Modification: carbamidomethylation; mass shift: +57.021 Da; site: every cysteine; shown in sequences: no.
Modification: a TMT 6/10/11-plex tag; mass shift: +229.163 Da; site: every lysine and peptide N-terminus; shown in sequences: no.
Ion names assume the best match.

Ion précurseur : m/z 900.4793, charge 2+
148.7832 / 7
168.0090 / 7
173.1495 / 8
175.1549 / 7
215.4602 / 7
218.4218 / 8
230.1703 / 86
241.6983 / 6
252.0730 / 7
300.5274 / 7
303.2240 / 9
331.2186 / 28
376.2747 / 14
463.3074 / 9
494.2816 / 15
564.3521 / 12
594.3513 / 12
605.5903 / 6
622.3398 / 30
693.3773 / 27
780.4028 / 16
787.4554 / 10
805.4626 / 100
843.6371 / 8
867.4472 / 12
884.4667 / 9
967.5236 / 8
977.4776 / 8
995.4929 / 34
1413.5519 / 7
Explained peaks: 376.2747 -> y1, 463.3074 -> y2, 564.3521 -> y3, 805.4626 -> y6, 331.2186 -> b1, 494.2816 -> b2, 622.3398 -> b3, 693.3773 -> b4, 780.4028 -> b5, 867.4472 -> b6, 995.4929 -> b7, 787.4554 -> y6-H2O, 977.4776 -> b7-H2O, 303.2240 -> a1, 594.3513 -> a3, 230.1703 -> whole tag
First choice: TYQASSQPGSTSK, almost certain, 99%
PTMs: only the fixed ones; Formula: C71[13C]8H128N18[15N]2O27; Calculated mass: 1798.9467 Da; Matched intensity: 81%; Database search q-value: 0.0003; Source protein: Cyclin-dependent kinase-like 5 (CDKL5, O76039); Location: 383-395; Organism: Homo sapiens; Measured neutral mass: 1798.944 Da; Residues whose order the peaks leave open: P8-S10

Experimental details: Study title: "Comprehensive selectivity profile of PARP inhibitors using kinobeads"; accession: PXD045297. The sample is from Homo sapiens. Conditions of this sample: material: lysate mix of HEK293, K-562, HepG2 cells and placenta; method: kinobeads pull-down, TMT labelled. Cleavage enzyme: trypsin.